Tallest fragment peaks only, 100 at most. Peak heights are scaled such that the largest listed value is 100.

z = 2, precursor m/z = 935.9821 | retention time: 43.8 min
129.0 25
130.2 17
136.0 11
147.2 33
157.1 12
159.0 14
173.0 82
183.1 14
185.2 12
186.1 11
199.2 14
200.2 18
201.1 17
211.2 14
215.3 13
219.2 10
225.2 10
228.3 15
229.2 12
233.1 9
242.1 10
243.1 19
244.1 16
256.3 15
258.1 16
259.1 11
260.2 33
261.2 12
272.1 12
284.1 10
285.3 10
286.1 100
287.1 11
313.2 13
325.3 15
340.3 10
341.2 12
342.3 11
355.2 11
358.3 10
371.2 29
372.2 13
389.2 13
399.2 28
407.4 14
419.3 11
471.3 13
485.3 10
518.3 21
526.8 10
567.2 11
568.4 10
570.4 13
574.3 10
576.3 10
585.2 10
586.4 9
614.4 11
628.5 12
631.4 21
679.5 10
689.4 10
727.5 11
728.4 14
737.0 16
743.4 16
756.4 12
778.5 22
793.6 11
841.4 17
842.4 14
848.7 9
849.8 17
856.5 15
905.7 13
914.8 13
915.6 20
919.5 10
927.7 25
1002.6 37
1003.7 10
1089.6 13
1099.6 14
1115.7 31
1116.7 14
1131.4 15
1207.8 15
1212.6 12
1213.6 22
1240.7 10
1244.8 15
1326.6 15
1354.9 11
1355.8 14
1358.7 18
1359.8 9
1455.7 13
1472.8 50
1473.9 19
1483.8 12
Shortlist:
- [Carbamyl]-ELINNELSHFLEEIK	0.90
Molecular formula: C83H131N21O28
Theoretical neutral mass: 1869.9472 Da
Intensity explained: 43%
Protein: Protein S100-B (S100b, P50114)
Protein positions: 35-49
Taxon: Mus musculus
Observed mass: 1869.950 Da
Residues whose order the peaks leave open: none
Explained peaks:
y1 147.2
b1 173.0
a2 258.1
y2 260.2
b2 286.1
a3 or y3-H2O 371.2
y3 389.2
b3 399.2
a4 485.3
y4 518.3
y5 631.4
a6 728.4
y12²⁺ 737.0
b6 756.4
y6 778.5
y13²⁺ 793.6
y7 915.6
y8 1002.6
y8 M+1 1003.7
y9 1115.7
y9 M+1 1116.7
b10 1240.7
y10 1244.8
y11 1358.7
y11 M+1 1359.8
y12-NH3 1455.7
y12 1472.8
y12 M+1 1473.9

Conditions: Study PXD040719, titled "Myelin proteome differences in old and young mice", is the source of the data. The specimen is from Mus musculus. Conditions of this sample: strain: C57BL/6J; material: sciatic nerve myelin fraction (pooled nerves); extract: myelin isolated by sucrose gradient ultracentrifugation. Digested with trypsin. Fragment spectra were generated by HCD and measured on Orbitrap Fusion Lumos. Expect fragment mass errors of up to 0.5 m/z.